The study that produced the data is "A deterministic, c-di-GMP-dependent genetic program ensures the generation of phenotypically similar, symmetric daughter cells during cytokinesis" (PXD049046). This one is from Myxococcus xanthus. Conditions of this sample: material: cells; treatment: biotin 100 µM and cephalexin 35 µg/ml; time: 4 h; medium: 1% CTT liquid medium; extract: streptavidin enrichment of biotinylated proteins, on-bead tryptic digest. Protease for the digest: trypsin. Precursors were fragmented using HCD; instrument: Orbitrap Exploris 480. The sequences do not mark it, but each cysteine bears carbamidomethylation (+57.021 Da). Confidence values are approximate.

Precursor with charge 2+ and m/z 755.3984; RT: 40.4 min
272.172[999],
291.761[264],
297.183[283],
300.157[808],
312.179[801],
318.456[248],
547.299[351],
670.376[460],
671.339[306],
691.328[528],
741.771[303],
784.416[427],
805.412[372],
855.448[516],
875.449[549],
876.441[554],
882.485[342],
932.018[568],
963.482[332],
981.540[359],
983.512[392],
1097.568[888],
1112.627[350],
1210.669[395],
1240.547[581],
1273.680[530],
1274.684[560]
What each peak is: 671.339 (y5), 784.416 (y6 +L), 855.448 (y7 +A), 983.512 (y8 +Q), 1097.568 (y9 +N), 300.157 (b3 +DAL)
Likeliest peptide: DALINQALFMFAR
Confidence: 0.99
Other possibilities: none
Molecular formula: C69H108N18O18S
Mass error: +0.8 ppm
Intensity explained: 26%
Backbone bonds with an ion: 6 of 12
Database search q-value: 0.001
Measured neutral mass: 1508.782 Da
Residues the ladder does not order: D1-L3, F9-R13